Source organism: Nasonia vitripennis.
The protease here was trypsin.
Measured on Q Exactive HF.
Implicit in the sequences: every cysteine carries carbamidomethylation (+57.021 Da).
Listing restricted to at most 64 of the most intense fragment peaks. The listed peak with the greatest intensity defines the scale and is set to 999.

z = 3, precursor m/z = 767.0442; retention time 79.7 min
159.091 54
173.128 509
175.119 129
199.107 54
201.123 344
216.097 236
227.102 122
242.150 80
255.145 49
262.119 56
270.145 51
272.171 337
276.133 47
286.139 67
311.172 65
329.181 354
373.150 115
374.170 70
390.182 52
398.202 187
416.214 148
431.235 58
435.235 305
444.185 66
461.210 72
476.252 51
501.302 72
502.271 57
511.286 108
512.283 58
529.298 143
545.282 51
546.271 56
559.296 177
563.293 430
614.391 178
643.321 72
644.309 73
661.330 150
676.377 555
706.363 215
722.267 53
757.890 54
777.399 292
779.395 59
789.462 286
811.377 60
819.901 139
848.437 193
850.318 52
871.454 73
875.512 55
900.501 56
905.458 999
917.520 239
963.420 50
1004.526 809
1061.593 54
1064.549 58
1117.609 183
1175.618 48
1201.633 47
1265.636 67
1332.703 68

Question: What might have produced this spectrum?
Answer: SIQFNAPEFSNM(ox)QLIQYPR
Confidence: 0.99
Also possible: none

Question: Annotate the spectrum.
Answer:
| m/z | ion |
|---|---|
| 173.13 | a2 |
| 175.12 | y1 |
| 199.11 | internal-PE-CO |
| 201.12 | b2 |
| 227.10 | internal-PE |
| 242.15 | internal-IQ |
| 255.15 | y2-NH3 |
| 262.12 | internal-FN |
| 272.17 | y2 |
| 276.13 | internal-QF |
| 311.17 | b3-H2O |
| 329.18 | b3 |
| 374.17 | internal-PEF |
| 435.24 | y3 |
| 461.21 | internal-QFNA |
| 476.25 | b4 |
| 502.27 | internal-M(ox)QLI |
| 545.28 | y4-H2O |
| 546.27 | y4-NH3 |
| 563.29 | y4 |
| 643.32 | b6-H2O |
| 644.31 | b6-NH3 |
| 661.33 | b6 |
| 676.38 | y5 |
| 789.46 | y6 |
| 819.90 | y13 2+ |
| 900.50 | y7-NH3 |
| 917.52 | y7 |
| 1064.55 | y8 |
| 1201.63 | y10-CH4SO |
| 1265.64 | y10 |

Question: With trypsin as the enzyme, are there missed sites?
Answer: Count: 0.

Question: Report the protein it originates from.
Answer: Uncharacterized protein (A0A7M7Q3P4), residues 975 to 993.